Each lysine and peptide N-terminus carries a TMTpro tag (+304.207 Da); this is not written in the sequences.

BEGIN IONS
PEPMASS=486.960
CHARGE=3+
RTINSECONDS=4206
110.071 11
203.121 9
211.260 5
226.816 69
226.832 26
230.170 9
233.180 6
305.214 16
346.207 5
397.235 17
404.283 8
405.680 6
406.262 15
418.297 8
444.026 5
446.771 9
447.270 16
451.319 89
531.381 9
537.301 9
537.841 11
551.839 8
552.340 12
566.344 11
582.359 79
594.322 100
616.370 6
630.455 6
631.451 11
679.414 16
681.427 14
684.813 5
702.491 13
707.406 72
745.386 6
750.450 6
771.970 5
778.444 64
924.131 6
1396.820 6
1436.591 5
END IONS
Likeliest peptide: TMGLAVMK (99%)
Calculated monoisotopic mass: 1457.8595 Da
Share of listed intensity explained: 59%
Bond coverage: 7 of 7
Protein's organism: Bdellovibrio bacteriovorus
Order not fixed by the main ion series: none
Fragment matches: 305.21 cleaved tag | 406.26 b1 | 451.32 y1 | 537.30 b2 | 582.36 y2 | 594.32 b3 | 679.41 a4 | 681.43 y3 | 707.41 b4 | 750.45 a5 | 778.44 b5

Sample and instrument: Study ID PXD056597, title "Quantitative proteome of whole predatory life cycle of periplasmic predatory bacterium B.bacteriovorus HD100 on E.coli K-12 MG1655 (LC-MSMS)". This one is from Bdellovibrio bacteriovorus HD100. The sample: strain: HD100 and K-12 MG1655; material: cell pellet; genotype: wild type; medium: Ca/HEPES buffer. Digestion of the proteins employed trypsin. MS instrument: Orbitrap Fusion Lumos.